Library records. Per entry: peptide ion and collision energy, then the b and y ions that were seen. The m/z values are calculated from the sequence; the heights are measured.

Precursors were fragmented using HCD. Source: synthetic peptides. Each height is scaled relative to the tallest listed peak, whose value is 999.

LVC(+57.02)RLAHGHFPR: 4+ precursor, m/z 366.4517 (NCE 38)
175.1190,829 <y1>; 213.1598,40 <b2>; 265.1494,20 <b4^2>;
272.1717,869 <y2>; 278.6532,340 <y4^2>; 307.1639,160 <y5^2>;
312.1717,30 <y8^3>; 375.6934,140 <y6^2>; 411.2119,30 <y7^2>;
417.5490,50 <y10^3>; 419.2401,999 <y3>; 430.2292,130 <b11^3>;
450.5718,40 <y11^3>; 467.7539,30 <y8^2>; 529.2915,160 <b4>;
545.8045,20 <y9^2>; 556.2991,410 <y4>; 613.3205,729 <y5>;
625.8198,160 <y10^2>; 713.4127,40 <b6>; 750.3794,110 <y6>;
821.4165,80 <y7>; 934.5006,40 <y8>

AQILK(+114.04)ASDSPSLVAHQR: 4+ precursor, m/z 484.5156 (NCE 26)
175.1190,40 <y1>; 200.1030,999 <b2>; 220.6219,30 <y3^2>;
256.1404,40 <y4^2>; 303.1775,220 <y2>; 305.6746,80 <y5^2>;
313.1870,330 <b3>; 332.1858,40 <y9^3>; 334.7081,30 <b5^2>;
362.2166,60 <y6^2>; 399.5388,20 <y11^3>; 405.7327,80 <y7^2>;
413.7427,20 <b7^2>; 426.2711,100 <b4>; 440.2365,250 <y3>;
454.2591,789 <y8^2>; 471.2562,80 <b8^2>; 497.7751,490 <y9^2>;
503.9305,559 <y13^3>; 511.2736,470 <y4>; 541.6251,759 <y14^3>;
555.2885,410 <y10^2>; 579.3198,939 <y15^3>; 598.8046,689 <y11^2>;
610.3420,370 <y5>; 634.3231,939 <y12^2>; 668.4090,30 <b5>;
723.4260,110 <y6>; 739.4461,30 <b6>; 755.3920,410 <y13^2>;
810.4581,120 <y7>; 811.9341,50 <y14^2>; 907.5108,110 <y8>;
994.5428,30 <y9>

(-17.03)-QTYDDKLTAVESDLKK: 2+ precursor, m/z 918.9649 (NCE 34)
147.1128,270 <y1>; 213.0870,100 <b2>; 275.2078,649 <y2>;
376.1503,80 <b3>; 388.2918,470 <y3>; 491.1772,270 <b4>;
503.3188,140 <y4>; 590.3508,340 <y5>; 606.2042,210 <b5>;
616.3665,150 <y11^2>; 624.2932,20 <b11^2>; 673.8799,140 <y12^2>;
719.3934,380 <y6>; 731.3934,40 <y13^2>; 734.2991,70 <b6>;
812.9250,40 <y14^2>; 818.4618,350 <y7>; 845.9122,20 <b15^2>;
847.3832,559 <b7>; 863.4489,30 <y15^2>; 889.4989,490 <y8>;
948.4309,170 <b8>; 990.5466,999 <y9>; 1019.4680,130 <b9>;
1103.6306,659 <y10>; 1118.5364,90 <b10>; 1231.7256,110 <y11>;
1247.5790,50 <b11>; 1346.7526,60 <y12>; 1449.6379,190 <b13>;
1461.7795,30 <y13>; 1562.7220,30 <b14>

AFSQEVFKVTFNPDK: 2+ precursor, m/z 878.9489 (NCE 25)
147.1128,180 <y1>; 219.1128,157 <b2>; 306.1448,101 <b3>;
359.1925,965 <y3>; 434.2034,56 <b4>; 473.2354,370 <y4>;
563.2460,292 <b5>; 569.3006,45 <b10^2>; 620.3038,202 <y5>;
662.3144,213 <b6>; 662.3508,56 <y11^2>; 721.3515,573 <y6>;
726.3801,247 <y12^2>; 769.8961,999 <y13^2>; 805.8961,45 <b14^2>;
809.3828,236 <b7>; 820.4199,427 <y7>; 843.4303,202 <y14^2>;
937.4778,56 <b8>; 948.5149,359 <y8>; 1036.5463,314 <b9>;
1095.5834,730 <y9>; 1137.5939,135 <b10>; 1194.6517,303 <y10>;
1284.6624,146 <b11>; 1323.6943,258 <y11>; 1398.7052,449 <b12>;
1451.7529,56 <y12>; 1538.7849,101 <y13>; 1610.7849,180 <b14>

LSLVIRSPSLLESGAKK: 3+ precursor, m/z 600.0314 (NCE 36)
147.1128,140 <y1>; 201.1234,400 <b2>; 275.2078,260 <y2>;
314.2074,70 <b3>; 346.2449,40 <y3>; 366.7162,10 <y7^2>;
403.2664,120 <y4>; 413.2758,30 <b4>; 433.7766,20 <b8^2>;
490.2984,360 <y5>; 533.8346,30 <b10^2>; 619.3409,310 <y6>;
636.8671,100 <y12^2>; 682.4610,10 <b6>; 693.4092,549 <y13^2>;
732.4250,210 <y7>; 742.9434,729 <y14^2>; 769.4930,30 <b7>;
799.4854,729 <y15^2>; 843.0015,999 <y16^2>; 845.5091,50 <y8>;
866.5458,150 <b8>; 932.5411,40 <y9>; 953.5778,180 <b9>;
1029.5939,70 <y10>; 1066.6619,180 <b10>; 1116.6259,60 <y11>;
1179.7460,30 <b11>; 1452.8420,10 <b14>

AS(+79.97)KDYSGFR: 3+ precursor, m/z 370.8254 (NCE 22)
161.5973,10 <y2^2>; 175.1190,90 <y1>; 190.1080,40 <y3^2>;
233.6241,100 <y4^2>; 241.5860,20 <b4^2>; 315.1557,10 <y5^2>;
322.1874,170 <y2>; 366.6336,20 <b6^2>; 379.2088,999 <y3>;
436.7167,50 <y7^2>; 466.2408,599 <y4>; 482.1646,10 <b4>;
520.2159,50 <y8^2>; 629.3042,180 <y5>; 744.3311,210 <y6>

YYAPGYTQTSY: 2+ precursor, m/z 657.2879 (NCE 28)
182.0812,739 <y1>; 269.1132,559 <y2>; 327.1339,999 <b2>;
370.1609,180 <y3>; 398.1711,350 <b3>; 498.2195,40 <y4>;
552.2453,90 <b5>; 599.2672,120 <y5>; 715.3086,260 <b6>;
762.3304,20 <y6>; 816.3563,60 <b7>; 819.3519,20 <y7>;
916.4047,629 <y8>; 944.4149,90 <b8>; 987.4418,90 <y9>;
1045.4625,80 <b9>; 1132.4945,40 <b10>

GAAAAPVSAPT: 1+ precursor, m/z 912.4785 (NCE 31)
200.1030,130 <b3>; 217.1183,569 <y2>; 271.1401,509 <b4>;
288.1554,110 <y3>; 342.1772,749 <b5>; 439.2299,150 <b6>;
538.2984,220 <b7>; 571.3086,999 <y6>; 625.3304,639 <b8>;
642.3457,70 <y7>; 696.3675,430 <b9>